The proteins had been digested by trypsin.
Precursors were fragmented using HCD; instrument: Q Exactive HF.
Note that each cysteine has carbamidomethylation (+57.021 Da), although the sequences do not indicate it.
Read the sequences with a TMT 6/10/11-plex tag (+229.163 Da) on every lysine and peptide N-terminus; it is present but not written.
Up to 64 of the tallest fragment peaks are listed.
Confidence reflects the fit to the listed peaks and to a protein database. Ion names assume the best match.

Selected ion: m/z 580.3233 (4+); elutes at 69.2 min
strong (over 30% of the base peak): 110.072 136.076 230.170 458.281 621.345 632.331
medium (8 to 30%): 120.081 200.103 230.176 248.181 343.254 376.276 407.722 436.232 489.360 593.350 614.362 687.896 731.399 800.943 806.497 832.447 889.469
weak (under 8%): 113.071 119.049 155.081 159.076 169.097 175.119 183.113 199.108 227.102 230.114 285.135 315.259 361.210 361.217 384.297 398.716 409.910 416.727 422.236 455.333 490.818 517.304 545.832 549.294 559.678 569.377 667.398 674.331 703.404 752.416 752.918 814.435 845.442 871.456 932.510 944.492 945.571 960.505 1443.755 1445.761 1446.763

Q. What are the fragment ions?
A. 110.072 = imm H, 120.081 = imm F, 136.076 = imm Y, 155.081 = internal-PG, 199.108 = internal-PE-28, 227.102 = internal-PE, 230.170 = whole tag, 285.135 = internal-FH, 315.259 = a1, 343.254 = b1, 376.276 = y1, 409.910 = y8^3+, 458.281 = b2, 489.360 = y2, 545.832 = y7^2+, 593.350 = a3, 614.362 = y8^2+, 621.345 = b3, 687.896 = y9^2+, 752.416 = y10^2+, 752.918 = y10^2+ isotope, 800.943 = y11^2+, 806.497 = y5, 944.492 = b6, 945.571 = y6-17

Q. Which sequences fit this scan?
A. IDYPPEFHQRPGYLK
Posterior probability: 99%